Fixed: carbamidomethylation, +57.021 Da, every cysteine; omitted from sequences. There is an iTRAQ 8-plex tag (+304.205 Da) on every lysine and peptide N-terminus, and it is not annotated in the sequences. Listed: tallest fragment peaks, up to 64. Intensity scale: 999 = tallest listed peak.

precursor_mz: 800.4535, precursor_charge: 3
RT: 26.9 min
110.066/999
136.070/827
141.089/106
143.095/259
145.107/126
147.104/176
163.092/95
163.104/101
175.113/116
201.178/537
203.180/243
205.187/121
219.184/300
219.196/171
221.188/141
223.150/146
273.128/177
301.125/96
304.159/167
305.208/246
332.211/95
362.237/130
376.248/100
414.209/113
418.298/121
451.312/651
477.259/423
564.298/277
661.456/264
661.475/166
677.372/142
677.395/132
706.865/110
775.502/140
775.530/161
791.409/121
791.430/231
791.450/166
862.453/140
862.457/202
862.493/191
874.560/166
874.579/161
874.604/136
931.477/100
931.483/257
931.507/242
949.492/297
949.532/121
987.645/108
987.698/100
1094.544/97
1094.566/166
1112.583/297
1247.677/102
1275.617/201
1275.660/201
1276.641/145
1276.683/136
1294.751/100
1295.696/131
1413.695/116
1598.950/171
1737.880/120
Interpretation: GDSLNASYYHIVNPLK
ID confidence: 99%
Competing matches: -
PTMs: only the fixed ones
Formula: C95[13C]14H171N27[15N]2O31
Error: +11.7 ppm
Bonds covered: 13 of 15
Source protein: Mitochondrial outer membrane protein porin (Ahy_A10g047731, A0A445B3G3)
Precursor neutral mass: 2398.339 Da
Residues whose order the peaks leave open: P14-L15
What each peak is: y1 (451.312), y3 (661.456), y4 (775.502), y5 (874.560), y6 (987.645), b1 (362.237), b2 (477.259), b3 (564.298), b4 (677.372), b5 (791.430), b6 (862.457), b7 (949.492), b9 (1275.617), b7-H2O (931.477), b8-H2O (1094.544)

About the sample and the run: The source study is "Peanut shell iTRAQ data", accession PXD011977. Taxon: Arachis hypogaea. The sample: run type: fraction series; material: shell; extract: high-pH reversed-phase peptide fraction; itraq channels: mixed treatment conditions. enzyme=trypsin. Instrument used: TripleTOF 5600.